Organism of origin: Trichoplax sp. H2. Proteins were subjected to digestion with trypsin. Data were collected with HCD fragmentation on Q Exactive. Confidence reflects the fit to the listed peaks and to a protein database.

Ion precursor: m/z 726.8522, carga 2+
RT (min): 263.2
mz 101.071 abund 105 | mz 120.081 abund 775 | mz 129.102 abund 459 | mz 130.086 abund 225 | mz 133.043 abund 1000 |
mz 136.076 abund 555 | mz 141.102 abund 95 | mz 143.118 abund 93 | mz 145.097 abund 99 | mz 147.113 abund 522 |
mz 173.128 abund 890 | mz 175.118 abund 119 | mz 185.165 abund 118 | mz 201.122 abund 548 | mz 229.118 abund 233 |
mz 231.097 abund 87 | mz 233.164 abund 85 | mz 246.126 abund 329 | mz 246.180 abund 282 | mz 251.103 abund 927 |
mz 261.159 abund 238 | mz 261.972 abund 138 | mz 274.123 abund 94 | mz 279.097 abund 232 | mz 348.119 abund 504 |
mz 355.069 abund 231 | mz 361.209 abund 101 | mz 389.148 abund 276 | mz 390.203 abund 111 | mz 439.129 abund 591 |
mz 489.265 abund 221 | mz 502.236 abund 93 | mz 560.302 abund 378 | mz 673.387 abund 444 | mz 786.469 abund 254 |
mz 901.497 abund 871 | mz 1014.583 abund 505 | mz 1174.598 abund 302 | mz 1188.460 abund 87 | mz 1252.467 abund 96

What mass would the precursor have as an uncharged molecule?
The expression (m/z − 1.00728) × 2 evaluates to 1451.690 Da.

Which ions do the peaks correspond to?
m/z 147.11: y1
m/z 246.18: y2
m/z 361.21: y3
m/z 489.27: y4
m/z 560.30: y5
m/z 673.39: y6
m/z 786.47: y7
m/z 901.50: y8
m/z 1014.58: y9
m/z 279.10: b2
m/z 439.13: b3
m/z 129.10: y1-18
m/z 130.09: y1-17
m/z 251.10: a2
m/z 201.12: int ID-28
m/z 229.12: int ID
m/z 246.13: int C[+57.0215]I-28
m/z 274.12: int C[+57.0215]I
m/z 389.15: int C[+57.0215]ID
m/z 101.07: imm(Q)
m/z 133.04: imm(C(cam))
m/z 136.08: imm(Y)

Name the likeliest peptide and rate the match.
DYC[+57.0215]IDLLAQDVK
Estimated probability: 99%

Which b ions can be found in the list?
b2 and b3.

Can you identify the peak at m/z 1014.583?
The signal at m/z 1014.583 is annotated y9: the last 9 residues (IDLLAQDVK), charge 1+.

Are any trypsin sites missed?
None were missed.